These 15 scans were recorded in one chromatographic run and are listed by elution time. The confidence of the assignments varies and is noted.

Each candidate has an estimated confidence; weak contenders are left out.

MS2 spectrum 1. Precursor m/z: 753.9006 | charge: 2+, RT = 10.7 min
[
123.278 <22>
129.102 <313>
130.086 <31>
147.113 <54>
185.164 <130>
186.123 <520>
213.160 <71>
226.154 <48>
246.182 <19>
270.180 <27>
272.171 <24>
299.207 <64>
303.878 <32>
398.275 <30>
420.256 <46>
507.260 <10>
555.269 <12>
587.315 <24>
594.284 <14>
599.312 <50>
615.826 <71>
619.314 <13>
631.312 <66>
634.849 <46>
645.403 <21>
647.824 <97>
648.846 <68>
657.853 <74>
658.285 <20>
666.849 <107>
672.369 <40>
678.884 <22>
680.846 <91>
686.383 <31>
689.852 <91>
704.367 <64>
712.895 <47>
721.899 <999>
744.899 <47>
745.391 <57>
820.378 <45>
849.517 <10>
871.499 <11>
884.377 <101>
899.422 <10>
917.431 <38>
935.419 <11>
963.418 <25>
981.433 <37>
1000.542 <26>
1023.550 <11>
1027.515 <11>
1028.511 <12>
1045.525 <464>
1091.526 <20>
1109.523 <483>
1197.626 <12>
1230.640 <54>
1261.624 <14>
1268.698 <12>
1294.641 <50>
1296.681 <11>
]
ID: VLGKPKPEEM(ox)NVK and a sodium ion in place of a proton (+21.982 Da), position not fixed by the fragments
Confidence: 90%
What each peak is:
129.102 y1-H2O
130.086 y1-NH3
147.113 y1
185.164 a2
213.160 b2
246.182 y2
270.180 b3
299.207 internal-LGK
398.275 b4
507.260 y4
555.269 y9++
587.315 y10-CH4SO++
594.284 y5-CH4SO
615.826 y11-CH4SO++
619.314 y10++
631.312 b11++
647.824 y11++
658.285 y5
672.369 y12-CH4SO++
680.846 b12++
704.367 y12++
721.899 precursor-CH4SO++
744.899 precursor-H2O++
745.391 precursor-NH3++
820.378 y7-CH4SO
849.517 b8
884.377 y7
1000.542 b9
1045.525 y9-CH4SO
1091.526 y9-H2O
1109.523 y9
1197.626 b11-CH4SO
1230.640 y11-CH4SO
1261.624 b11
1294.641 y11

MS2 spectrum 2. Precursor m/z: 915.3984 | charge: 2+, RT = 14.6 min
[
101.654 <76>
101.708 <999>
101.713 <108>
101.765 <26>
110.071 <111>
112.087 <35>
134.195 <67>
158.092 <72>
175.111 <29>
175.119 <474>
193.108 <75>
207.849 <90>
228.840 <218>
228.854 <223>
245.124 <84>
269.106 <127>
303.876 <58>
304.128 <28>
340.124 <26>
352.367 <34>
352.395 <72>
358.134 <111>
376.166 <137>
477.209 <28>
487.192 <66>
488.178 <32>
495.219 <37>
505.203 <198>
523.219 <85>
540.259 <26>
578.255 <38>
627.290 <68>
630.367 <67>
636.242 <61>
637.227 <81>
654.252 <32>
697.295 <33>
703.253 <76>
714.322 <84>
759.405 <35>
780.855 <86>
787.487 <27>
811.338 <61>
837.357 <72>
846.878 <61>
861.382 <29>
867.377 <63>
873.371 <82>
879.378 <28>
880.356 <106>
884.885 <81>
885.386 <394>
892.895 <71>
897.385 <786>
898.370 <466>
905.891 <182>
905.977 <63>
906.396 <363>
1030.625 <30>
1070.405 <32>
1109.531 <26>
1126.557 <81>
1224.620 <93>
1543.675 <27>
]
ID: HMSSMEHTEEGLRER with an M+1 precursor
Confidence: 60%
What each peak is:
110.071 immonium H
112.087 immonium R-NH3
158.092 y1-NH3
175.119 y1
269.106 b2
630.367 y5
703.253 b6
759.405 y6
780.855 y13++
906.396 precursor-NH3++
1070.405 b9
1109.531 y9-NH3
1126.557 y9
1543.675 y13-NH3

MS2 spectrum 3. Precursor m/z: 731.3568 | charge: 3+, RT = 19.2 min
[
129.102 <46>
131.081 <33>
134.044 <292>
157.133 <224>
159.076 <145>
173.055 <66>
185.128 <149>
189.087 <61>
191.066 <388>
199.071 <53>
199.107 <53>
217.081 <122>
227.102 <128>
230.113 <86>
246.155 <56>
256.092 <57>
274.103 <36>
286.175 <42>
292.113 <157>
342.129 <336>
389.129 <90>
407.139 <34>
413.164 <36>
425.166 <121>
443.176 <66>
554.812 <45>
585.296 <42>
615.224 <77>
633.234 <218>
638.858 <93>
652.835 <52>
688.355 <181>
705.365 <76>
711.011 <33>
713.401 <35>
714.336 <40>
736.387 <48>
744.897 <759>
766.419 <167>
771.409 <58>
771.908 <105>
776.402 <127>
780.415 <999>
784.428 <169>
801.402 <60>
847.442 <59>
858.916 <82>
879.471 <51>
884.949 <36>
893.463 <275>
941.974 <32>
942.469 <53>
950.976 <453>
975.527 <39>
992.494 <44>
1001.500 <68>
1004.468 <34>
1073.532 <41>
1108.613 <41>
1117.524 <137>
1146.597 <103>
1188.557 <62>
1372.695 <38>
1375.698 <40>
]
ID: AITQGNKAPARPAPDAPEDTGD
Confidence: 99%
What each peak is:
131.081 internal-TG-CO
134.044 y1
157.133 a2
159.076 internal-TG
173.055 y2-H2O
185.128 b2
189.087 internal-DT-CO
191.066 y2
199.071 internal-DT-H2O
199.107 internal-PE-CO
217.081 internal-DT
227.102 internal-PE
230.113 internal-TQ
274.103 y3-H2O
286.175 b3
292.113 y3
342.129 internal-PED
389.129 y4-H2O
407.139 y4
413.164 internal-DAPE
443.176 internal-PEDT
554.812 b11++
585.296 b6
615.224 y6-H2O
633.234 y6
638.858 b13++
736.387 b15-NH3++
744.897 b15++
766.419 b8-H2O
771.409 b16-H2O++
771.908 b16-NH3++
780.415 b16++
784.428 b8
884.949 b18-NH3++
893.463 b18++
941.974 b19-H2O++
942.469 b19-NH3++
950.976 b19++
992.494 b20-H2O++
1001.500 b20++
1004.468 y20++
1108.613 b11

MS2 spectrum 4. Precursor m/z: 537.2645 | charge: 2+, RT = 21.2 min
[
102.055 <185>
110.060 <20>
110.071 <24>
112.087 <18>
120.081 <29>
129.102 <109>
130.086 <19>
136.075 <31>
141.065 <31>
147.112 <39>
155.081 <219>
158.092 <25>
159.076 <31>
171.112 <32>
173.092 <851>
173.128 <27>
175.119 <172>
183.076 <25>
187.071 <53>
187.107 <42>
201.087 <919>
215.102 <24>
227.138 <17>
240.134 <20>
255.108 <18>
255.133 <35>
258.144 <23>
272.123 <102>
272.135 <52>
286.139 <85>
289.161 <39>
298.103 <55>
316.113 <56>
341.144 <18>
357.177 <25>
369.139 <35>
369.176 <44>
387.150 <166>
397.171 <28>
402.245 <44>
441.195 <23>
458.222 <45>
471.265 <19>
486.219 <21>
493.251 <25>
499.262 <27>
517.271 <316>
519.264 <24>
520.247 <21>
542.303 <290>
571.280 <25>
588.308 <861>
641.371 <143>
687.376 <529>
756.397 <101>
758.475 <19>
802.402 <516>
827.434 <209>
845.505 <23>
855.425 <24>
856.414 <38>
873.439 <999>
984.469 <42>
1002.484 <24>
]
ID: AEADVAS(fo)LNR
Confidence: 90%
What each peak is:
102.055 immonium E
112.087 immonium R-NH3
158.092 y1-NH3
159.076 internal-AD-CO
171.112 internal-VA
173.092 a2
175.119 y1
183.076 b2-H2O
187.071 internal-AD
187.107 internal-DV-CO
201.087 b2
215.102 internal-DV
272.123 b3
272.135 y2-NH3
286.139 internal-ADV
289.161 y2
298.103 internal-EAD-H2O
316.113 internal-EAD
357.177 internal-ADVA
369.139 b4-H2O
387.150 b4
402.245 y3
458.222 a5
486.219 b5
499.262 y4-H2O
517.271 y4
571.280 y5-NH3
588.308 y5
687.376 y6
802.402 y7
855.425 y8-H2O
856.414 y8-NH3
873.439 y8
984.469 y9-H2O
1002.484 y9

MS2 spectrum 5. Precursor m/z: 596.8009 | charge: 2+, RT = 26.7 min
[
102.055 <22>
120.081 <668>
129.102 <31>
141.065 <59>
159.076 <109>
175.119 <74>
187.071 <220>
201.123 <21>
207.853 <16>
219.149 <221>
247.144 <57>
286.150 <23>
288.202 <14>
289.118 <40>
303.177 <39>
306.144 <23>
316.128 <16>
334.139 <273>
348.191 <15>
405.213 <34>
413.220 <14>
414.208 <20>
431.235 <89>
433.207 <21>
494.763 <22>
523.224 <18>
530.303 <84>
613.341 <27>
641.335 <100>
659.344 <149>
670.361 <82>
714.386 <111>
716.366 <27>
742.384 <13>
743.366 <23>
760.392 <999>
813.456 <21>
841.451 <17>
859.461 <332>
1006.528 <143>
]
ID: GEFVTT(fo)VQQR
Confidence: 90%
What each peak is:
102.055 immonium E
120.081 immonium F
159.076 a2
175.119 y1
187.071 b2
201.123 internal-VT
219.149 internal-FV-CO
247.144 internal-FV
286.150 y2-NH3
303.177 y2
306.144 a3
316.128 b3-H2O
334.139 b3
348.191 internal-FVT
405.213 a4
414.208 y3-NH3
431.235 y3
433.207 b4
494.763 y8-H2O++
530.303 y4
641.335 y5-H2O
659.344 y5
742.384 y6-H2O
743.366 y6-NH3
760.392 y6
841.451 y7-H2O
859.461 y7
1006.528 y8

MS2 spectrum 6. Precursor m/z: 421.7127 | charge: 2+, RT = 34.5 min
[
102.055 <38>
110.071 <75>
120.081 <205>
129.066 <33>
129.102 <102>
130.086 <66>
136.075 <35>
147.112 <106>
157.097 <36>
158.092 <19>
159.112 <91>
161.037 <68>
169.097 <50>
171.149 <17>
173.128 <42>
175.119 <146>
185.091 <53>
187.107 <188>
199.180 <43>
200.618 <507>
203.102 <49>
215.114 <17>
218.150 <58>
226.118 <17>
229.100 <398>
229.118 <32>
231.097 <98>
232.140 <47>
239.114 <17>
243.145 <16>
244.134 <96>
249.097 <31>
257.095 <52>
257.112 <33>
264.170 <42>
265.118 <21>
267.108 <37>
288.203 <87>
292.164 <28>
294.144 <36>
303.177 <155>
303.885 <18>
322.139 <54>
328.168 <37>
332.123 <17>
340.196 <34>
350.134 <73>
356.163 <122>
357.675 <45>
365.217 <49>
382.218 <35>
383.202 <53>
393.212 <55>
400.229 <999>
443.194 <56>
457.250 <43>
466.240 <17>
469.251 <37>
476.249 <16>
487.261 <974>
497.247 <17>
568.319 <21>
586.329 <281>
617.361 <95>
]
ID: C(pyrocam)IVSPAGR
Confidence: 75%
What each peak is:
129.066 internal-AG
157.097 internal-SP-CO
158.092 y1-NH3
159.112 internal-VS-CO
169.097 internal-PA
175.119 y1
185.091 internal-SP
187.107 internal-VS
200.618 y4++
215.114 y2-NH3
226.118 internal-PAG
229.100 a2
232.140 y2
244.134 y5++
257.095 b2
303.177 y3
328.168 a3
356.163 b3
382.218 y4-H2O
383.202 y4-NH3
400.229 y4
443.194 b4
469.251 y5-H2O
487.261 y5
568.319 y6-H2O
586.329 y6

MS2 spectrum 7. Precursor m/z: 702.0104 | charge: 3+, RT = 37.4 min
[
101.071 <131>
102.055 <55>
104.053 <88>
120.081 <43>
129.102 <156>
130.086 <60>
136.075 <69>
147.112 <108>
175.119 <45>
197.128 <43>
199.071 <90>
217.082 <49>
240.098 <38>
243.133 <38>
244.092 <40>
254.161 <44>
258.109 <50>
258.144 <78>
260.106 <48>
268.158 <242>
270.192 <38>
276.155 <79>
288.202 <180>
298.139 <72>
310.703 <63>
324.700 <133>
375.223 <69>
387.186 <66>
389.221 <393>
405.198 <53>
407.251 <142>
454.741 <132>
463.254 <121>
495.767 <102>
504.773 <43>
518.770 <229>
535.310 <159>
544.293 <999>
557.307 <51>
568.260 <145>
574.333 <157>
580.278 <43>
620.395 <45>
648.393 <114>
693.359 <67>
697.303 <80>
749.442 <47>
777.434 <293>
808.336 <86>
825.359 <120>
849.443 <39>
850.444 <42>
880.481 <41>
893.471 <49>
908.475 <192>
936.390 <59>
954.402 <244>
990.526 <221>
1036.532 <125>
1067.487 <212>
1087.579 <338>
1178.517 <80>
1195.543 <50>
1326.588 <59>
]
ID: RLHQLEMQLEQEYEEK with an M+1 precursor
Confidence: 99%
What each peak is:
101.071 immonium Q
102.055 immonium E
104.053 immonium M
129.102 y1-H2O
130.086 y1-NH3
136.075 immonium Y
147.112 y1
240.098 internal-EQ-H2O
243.133 internal-LE
258.109 internal-EQ
258.144 y2-H2O
260.106 internal-MQ
268.158 b4++
270.192 b2
276.155 y2
324.700 b5++
387.186 y3-H2O
389.221 b6++
405.198 y3
407.251 b3
454.741 b7++
518.770 b8++
535.310 b4
568.260 y4
620.395 a5
648.393 b5
697.303 y5
749.442 a6
777.434 b6
808.336 y6-NH3
825.359 y6
880.481 a7
908.475 b7
936.390 y7-H2O
954.402 y7
1036.532 b8
1067.487 y8
1178.517 y9-NH3
1195.543 y9
1326.588 y10

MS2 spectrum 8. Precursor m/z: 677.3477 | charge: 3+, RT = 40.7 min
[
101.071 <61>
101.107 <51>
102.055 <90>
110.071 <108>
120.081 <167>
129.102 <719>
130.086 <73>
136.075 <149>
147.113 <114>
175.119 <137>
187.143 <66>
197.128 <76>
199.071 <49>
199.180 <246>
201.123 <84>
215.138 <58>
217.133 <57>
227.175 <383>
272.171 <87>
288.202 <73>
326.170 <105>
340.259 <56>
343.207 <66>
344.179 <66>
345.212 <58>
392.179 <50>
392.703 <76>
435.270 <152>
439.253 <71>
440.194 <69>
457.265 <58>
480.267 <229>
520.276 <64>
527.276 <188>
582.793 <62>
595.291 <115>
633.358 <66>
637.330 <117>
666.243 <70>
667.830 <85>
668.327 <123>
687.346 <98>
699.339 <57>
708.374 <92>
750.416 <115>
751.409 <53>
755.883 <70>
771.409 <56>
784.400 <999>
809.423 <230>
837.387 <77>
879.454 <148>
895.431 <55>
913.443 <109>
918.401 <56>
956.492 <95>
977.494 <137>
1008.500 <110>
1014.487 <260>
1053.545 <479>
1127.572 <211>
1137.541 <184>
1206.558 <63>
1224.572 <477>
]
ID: KYEVLSQQ(deam)PFTLDHAPR
Confidence: 60%
Runners-up: KYEVLSQ(deam)QPFTLDHAPR (prob. 35%)
What each peak is for the leading candidate:
101.071 immonium Q
101.107 a1
102.055 immonium E
110.071 immonium H
120.081 immonium F
136.075 immonium Y
175.119 y1
272.171 y2
343.207 y3
392.179 internal-YEV
480.267 y4
520.276 b4
527.276 y9++
582.793 y10-H2O++
595.291 y5
633.358 b5
699.339 y12++
708.374 y6
755.883 y13++
809.423 y7
956.492 y8
977.494 b8
1053.545 y9

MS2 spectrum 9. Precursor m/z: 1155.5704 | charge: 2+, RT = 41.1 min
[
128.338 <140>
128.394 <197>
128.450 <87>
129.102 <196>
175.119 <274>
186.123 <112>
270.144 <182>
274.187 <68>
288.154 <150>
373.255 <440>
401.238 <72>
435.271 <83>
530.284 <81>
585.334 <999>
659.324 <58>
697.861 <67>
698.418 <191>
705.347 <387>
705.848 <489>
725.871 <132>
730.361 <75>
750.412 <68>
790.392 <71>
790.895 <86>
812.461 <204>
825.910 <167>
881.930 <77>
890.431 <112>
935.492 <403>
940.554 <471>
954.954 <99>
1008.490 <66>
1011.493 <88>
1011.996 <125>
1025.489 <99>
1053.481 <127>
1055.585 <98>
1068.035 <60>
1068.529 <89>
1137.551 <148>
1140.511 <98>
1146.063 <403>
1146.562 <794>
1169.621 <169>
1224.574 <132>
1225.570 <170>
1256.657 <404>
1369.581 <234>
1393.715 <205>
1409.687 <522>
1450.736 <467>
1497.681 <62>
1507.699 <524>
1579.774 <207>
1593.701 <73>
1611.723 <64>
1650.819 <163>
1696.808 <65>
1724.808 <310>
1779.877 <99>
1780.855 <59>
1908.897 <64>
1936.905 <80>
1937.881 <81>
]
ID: SSLLEEAEGHSNDKNIPDVVR with an M+1 precursor
Confidence: 99%
What each peak is:
175.119 y1
270.144 b3-H2O
274.187 y2
288.154 b3
373.255 y3
401.238 b4
530.284 b5
585.334 y5
659.324 b6
698.418 y6
725.871 y13++
730.361 b7
790.392 y14++
790.895 y14++ isotope
812.461 y7
825.910 y15++
890.431 y16++
940.554 y8
954.954 y17++
1011.493 y18++
1011.996 y18++ isotope
1025.489 a10
1053.481 b10
1055.585 y9
1140.511 b11
1146.063 precursor-H2O++
1146.562 precursor-NH3++
1169.621 y10
1256.657 y11
1369.581 b13
1393.715 y12
1450.736 y13
1497.681 b14
1579.774 y14
1593.701 b15-H2O
1611.723 b15
1650.819 y15
1696.808 a16
1724.808 b16
1908.897 y17

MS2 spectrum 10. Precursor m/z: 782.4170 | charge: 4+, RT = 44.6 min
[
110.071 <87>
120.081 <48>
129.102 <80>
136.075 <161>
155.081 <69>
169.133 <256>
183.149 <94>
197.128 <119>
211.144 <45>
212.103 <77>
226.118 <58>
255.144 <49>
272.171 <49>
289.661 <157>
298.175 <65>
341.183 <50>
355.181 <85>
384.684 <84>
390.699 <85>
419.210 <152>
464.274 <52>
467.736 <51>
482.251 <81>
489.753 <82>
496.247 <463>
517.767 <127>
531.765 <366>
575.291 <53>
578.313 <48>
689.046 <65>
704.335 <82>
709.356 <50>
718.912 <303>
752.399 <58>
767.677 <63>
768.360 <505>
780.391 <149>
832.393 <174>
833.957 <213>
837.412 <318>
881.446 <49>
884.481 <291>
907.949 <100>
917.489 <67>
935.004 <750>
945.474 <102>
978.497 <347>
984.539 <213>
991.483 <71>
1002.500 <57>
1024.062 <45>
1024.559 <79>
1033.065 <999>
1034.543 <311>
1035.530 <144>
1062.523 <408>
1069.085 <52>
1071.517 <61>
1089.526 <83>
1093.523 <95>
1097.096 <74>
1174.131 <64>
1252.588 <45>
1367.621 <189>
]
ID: VRAHNMAGPGAPVTTTEPVTVQ(deam)EILQRPR
Confidence: 45%
Runners-up: VRAHNMAGPGAPVTTTEPVTVQEILQ(deam)RPR (prob. 45%)
What each peak is for the leading candidate:
110.071 immonium H
120.081 b2-NH3++
155.081 internal-GP
169.133 internal-PV-CO
197.128 internal-PV
212.103 internal-GPG
226.118 internal-AGP
255.144 y2-NH3
272.171 y2
289.661 b5++
298.175 internal-PVT
355.181 b6++
390.699 b7++
419.210 b8++
464.274 b4
467.736 b9++
496.247 b10++
531.765 b11++
578.313 b5
689.046 y18+++
709.356 b6
718.912 y12++
752.399 a7
780.391 b7
833.957 y14++
837.412 b8
884.481 y15++
935.004 y16++
984.539 y17++
991.483 b10
1024.062 y18-H2O++
1024.559 y18-NH3++
1033.065 y18++
1035.530 b21-NH3++
1062.523 b11
1097.096 y20++
1174.131 y22++

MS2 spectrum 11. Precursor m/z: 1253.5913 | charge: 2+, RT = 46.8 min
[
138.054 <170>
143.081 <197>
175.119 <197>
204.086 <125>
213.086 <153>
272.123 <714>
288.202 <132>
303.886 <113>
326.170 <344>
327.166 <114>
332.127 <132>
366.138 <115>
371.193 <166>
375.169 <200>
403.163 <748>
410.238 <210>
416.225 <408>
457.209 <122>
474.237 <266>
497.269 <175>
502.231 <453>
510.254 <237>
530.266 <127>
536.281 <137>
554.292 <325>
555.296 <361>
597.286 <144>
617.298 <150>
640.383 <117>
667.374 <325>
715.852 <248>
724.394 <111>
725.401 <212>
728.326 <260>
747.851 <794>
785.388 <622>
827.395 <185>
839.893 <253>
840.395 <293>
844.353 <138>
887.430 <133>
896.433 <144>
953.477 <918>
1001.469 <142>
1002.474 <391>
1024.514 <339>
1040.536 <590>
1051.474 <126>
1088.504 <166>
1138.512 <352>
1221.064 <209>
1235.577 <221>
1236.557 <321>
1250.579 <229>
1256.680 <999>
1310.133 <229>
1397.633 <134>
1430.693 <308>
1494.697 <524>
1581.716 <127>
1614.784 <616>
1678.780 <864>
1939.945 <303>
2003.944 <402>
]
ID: AAEMVPDLPSPPM(ox)EAPAPASNPSGR with an M+1 precursor
Confidence: 90%
Runners-up: AAEMVPDLPSPP(ox)MEAPAPASNPSGR with an M+1 precursor (prob. 5%)
What each peak is for the leading candidate:
143.081 b2
175.119 y1
213.086 internal-PD
272.123 b3
326.170 internal-PDL
327.166 internal-APAS
332.127 internal-AEM
375.169 a4
403.163 b4
416.225 y4
457.209 internal-EMVP
474.237 a5
502.231 b5
510.254 internal-PDLPS
530.266 y5
617.298 y6
715.852 y15-CH4SO++
747.851 y15++
785.388 y8
827.395 b8
839.893 y17++
840.395 y17++ isotope
887.430 y18-H2O++
896.433 y18++
953.477 y10
1002.474 y20++
1024.514 y11
1397.633 y14
1430.693 y15-CH4SO
1494.697 y15
1581.716 y16
1614.784 y17-CH4SO
1678.780 y17
1939.945 y20-CH4SO
2003.944 y20

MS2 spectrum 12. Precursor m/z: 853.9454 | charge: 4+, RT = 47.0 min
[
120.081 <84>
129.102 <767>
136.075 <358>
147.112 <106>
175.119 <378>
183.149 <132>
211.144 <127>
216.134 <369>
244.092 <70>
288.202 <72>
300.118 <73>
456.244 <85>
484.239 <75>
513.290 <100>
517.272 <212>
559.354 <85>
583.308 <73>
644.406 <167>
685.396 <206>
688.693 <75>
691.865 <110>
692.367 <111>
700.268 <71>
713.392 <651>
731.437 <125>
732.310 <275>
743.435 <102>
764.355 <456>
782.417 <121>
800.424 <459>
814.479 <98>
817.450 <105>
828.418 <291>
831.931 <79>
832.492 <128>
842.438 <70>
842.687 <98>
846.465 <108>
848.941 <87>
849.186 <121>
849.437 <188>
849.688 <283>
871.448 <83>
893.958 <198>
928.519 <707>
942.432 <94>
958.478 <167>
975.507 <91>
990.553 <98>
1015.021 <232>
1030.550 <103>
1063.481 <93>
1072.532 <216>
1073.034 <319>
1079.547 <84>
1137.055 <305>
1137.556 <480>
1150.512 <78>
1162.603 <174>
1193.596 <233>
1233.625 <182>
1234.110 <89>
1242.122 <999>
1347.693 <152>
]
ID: TRGTTPVSKPLEDIEARPDMQLESDLKLDR with an M+2 precursor
Confidence: 99%
What each peak is:
175.119 y1
183.149 internal-PL-CO
211.144 internal-PL
216.134 internal-SK
513.290 b10++
517.272 b5
644.406 y5
685.396 a7
688.693 b19+++
691.865 b13++
692.367 b13++ isotope
713.392 b7
782.417 b8-H2O
800.424 b8
828.418 y21+++
846.465 y7
848.941 precursor-H2O++++
849.186 precursor-NH3++++
849.437 y14-H2O++
893.958 y15++
928.519 b9
958.478 y16++
975.507 y8
1015.021 y17++
1072.532 y18++
1073.034 y18++ isotope
1079.547 b29+++
1137.055 y19++
1137.556 y19++ isotope
1193.596 y20++
1242.122 y21++
1347.693 y11

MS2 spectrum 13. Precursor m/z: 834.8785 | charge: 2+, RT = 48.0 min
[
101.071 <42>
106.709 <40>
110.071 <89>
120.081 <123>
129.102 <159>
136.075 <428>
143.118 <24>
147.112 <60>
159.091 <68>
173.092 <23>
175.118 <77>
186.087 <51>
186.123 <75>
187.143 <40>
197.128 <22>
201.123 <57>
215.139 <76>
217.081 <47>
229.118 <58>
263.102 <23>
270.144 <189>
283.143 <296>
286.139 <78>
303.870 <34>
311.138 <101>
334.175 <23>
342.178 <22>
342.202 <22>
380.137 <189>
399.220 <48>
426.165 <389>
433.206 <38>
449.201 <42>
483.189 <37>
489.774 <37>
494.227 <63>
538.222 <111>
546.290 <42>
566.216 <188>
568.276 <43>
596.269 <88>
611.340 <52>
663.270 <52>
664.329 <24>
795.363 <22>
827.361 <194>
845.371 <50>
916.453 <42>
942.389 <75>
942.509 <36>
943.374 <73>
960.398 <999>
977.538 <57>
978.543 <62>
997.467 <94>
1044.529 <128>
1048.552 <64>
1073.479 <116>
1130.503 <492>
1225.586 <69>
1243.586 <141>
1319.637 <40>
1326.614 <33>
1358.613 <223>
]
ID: YFDLGLPNRDQTDD
Confidence: 90%
What each peak is:
101.071 immonium Q
120.081 immonium F
136.075 immonium Y
201.123 internal-DL-CO
217.081 internal-TD
229.118 internal-DL
263.102 internal-FD
283.143 a2
286.139 internal-DLG
311.138 b2
399.220 internal-DLGL
426.165 b3
433.206 internal-FDLG
568.276 a5
596.269 b5
942.389 y8-H2O
943.374 y8-NH3
960.398 y8
1073.479 y9
1130.503 y10
1225.586 y11-H2O
1243.586 y11
1319.637 b11
1358.613 y12

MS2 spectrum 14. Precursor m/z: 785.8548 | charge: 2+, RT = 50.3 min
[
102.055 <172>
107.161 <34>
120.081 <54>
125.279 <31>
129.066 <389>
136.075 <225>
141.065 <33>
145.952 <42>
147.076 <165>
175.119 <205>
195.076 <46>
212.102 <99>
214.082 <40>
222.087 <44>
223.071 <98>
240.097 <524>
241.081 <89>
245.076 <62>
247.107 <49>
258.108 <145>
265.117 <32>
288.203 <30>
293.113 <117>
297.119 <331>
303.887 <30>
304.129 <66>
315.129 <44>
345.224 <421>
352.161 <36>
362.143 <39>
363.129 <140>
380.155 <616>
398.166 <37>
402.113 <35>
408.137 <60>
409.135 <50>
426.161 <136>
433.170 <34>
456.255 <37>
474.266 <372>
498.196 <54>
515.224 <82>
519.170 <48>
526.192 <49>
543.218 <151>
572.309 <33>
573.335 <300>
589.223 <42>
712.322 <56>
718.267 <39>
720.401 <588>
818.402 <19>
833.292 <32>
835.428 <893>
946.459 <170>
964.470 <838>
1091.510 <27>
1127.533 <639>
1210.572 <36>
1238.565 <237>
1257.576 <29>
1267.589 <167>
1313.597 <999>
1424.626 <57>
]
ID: EQGT(fo)YEDFVEGLR
Confidence: 90%
What each peak is:
102.055 a1
120.081 immonium F
136.075 immonium Y
175.119 y1
240.097 b2-H2O
241.081 b2-NH3
245.076 internal-ED
258.108 b2
265.117 internal-T(fo)Y-CO
288.203 y2
293.113 internal-T(fo)Y
297.119 b3-H2O
315.129 b3
345.224 y3
408.137 internal-YED
426.161 b4-H2O
456.255 y4-H2O
474.266 y4
573.335 y5
589.223 b5-H2O
712.322 y12-H2O++
718.267 b6-H2O
720.401 y6
818.402 y7-NH3
833.292 b7-H2O
835.428 y7
946.459 y8-H2O
964.470 y8
1127.533 y9
1238.565 y10-H2O
1313.597 y11
1424.626 y12-NH3

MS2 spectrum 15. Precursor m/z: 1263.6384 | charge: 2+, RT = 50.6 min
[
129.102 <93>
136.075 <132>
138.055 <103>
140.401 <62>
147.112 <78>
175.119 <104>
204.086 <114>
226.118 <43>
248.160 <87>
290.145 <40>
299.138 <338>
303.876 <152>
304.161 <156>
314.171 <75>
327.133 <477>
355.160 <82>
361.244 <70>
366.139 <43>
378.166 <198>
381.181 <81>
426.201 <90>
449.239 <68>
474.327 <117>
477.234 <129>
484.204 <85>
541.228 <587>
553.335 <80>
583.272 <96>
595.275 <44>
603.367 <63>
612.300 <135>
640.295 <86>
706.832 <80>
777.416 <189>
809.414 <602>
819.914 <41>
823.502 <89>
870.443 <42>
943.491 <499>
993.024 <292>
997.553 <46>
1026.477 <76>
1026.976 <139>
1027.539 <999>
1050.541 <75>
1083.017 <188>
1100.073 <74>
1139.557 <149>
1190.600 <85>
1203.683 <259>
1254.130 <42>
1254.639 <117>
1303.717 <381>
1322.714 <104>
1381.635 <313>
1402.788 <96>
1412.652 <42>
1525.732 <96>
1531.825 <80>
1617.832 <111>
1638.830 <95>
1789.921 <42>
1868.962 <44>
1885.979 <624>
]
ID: YYVDVPQEEVPFRYHELITK with an M+1 precursor
Confidence: 99%
What each peak is:
129.102 y1-H2O
136.075 immonium Y
147.112 y1
226.118 internal-PQ
248.160 y2
299.138 a2
314.171 internal-VDV
327.133 b2
355.160 internal-PQE
361.244 y3
378.166 internal-YVD
426.201 b3
474.327 y4
477.234 internal-YVDV
484.204 internal-PQEE
541.228 b4
583.272 internal-PQEEV
603.367 y5
612.300 a5
640.295 b5
943.491 y15++
993.024 y16++
1026.477 b16++
1026.976 b16++ isotope
1050.541 y17++
1083.017 b17++
1100.073 y18++
1139.557 b18++
1254.130 precursor-H2O++
1254.639 precursor-H2O++ isotope
1303.717 y10
1402.788 y11
1531.825 y12
1868.962 y15-NH3
1885.979 y15

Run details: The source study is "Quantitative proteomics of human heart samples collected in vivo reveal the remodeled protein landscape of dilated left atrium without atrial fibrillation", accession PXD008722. organism=Homo sapiens. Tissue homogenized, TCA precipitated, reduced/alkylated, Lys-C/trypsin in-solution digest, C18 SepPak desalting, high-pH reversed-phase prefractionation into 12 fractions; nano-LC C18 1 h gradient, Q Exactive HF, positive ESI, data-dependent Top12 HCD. The sample: material: right atrium biopsy; clinical group: mitral valve regurgitation; fraction: 12. Proteins were proteolysed with trypsin. Tandem mass spectra were obtained by HCD.